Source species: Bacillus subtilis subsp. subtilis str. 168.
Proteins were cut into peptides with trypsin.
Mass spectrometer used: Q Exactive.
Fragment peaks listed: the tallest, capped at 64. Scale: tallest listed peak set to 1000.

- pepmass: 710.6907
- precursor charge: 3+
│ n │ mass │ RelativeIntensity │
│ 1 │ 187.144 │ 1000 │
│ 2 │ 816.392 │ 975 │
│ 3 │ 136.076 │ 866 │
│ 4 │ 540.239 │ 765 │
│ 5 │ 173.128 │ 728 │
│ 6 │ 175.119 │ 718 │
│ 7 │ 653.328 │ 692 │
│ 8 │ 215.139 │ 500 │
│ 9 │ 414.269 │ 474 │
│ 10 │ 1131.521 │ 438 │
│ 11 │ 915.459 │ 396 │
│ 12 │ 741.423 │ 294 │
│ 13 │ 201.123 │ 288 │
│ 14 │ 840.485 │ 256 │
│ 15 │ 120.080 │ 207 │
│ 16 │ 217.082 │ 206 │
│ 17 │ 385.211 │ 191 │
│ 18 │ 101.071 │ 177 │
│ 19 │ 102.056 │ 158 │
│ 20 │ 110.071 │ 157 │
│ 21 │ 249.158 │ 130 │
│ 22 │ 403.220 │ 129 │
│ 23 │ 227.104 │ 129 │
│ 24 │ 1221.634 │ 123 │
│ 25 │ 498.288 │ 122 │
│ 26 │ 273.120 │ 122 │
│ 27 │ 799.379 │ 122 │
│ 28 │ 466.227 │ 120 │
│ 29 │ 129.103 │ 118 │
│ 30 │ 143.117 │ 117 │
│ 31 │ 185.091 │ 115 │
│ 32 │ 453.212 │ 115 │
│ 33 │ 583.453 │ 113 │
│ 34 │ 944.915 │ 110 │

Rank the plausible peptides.
TLSTLPEGTVSEVYLSYDR
Posterior probability: 0.99

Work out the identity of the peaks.
175.119 is y1, 453.212 is y3, 227.104 is y3(2+), 540.239 is y4, 653.328 is y5, 816.392 is y6, 915.459 is y7, 1131.521 is y9, 215.139 is b2, 403.220 is b4, 273.120 is y2-NH3, 799.379 is y14-NH3(2+), 385.211 is b4-H2O, 498.288 is b5-H2O, 187.144 is a2, 173.128 is int. LS-CO, 201.123 is int. LS, 217.082 is int. SE, 102.056 is imm. E, 136.076 is imm. Y

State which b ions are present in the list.
b2 and b4.